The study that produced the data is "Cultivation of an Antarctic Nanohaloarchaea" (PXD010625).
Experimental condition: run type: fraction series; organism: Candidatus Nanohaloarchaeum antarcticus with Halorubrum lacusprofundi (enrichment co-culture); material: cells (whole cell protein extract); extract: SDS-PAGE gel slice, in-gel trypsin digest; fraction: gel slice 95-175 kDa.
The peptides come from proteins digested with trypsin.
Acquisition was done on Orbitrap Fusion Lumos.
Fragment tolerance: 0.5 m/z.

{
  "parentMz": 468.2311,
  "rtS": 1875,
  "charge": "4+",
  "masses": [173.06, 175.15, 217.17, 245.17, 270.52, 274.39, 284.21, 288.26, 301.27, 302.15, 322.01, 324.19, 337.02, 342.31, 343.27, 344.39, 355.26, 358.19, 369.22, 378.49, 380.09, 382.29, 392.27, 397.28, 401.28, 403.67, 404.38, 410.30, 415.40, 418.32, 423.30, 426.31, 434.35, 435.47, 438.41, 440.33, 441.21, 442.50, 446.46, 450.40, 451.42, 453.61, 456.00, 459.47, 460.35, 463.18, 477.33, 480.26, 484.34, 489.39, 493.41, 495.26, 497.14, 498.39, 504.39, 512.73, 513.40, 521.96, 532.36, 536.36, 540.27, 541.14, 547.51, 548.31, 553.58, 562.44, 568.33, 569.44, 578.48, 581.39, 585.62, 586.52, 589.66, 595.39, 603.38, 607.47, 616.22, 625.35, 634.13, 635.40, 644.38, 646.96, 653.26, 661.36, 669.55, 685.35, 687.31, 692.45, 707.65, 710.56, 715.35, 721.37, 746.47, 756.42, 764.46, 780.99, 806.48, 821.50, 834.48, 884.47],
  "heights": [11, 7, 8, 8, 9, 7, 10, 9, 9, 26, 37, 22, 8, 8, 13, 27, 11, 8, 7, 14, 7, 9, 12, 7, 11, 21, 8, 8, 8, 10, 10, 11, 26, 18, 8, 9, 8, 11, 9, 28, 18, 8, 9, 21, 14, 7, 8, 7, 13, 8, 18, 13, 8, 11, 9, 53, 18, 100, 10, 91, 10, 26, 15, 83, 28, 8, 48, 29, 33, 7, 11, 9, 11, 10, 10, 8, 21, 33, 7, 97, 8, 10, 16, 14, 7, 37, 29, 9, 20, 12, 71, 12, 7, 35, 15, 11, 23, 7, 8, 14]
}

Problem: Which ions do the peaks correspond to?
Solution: 521.96 (y9++); 548.31 (y4); 715.35 (b6); 568.33 (b5); 685.35 (y5); 756.42 (y6); 578.48 (y10++); 324.19 (b3); 493.41 (y8++); 884.47 (y7); 710.56 (b13++); 358.19 (b6++); 175.15 (y1)

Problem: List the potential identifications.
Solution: ADHPFFLGTQAHPEFR [0.99]

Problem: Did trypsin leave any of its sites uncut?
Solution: The peptide contains none.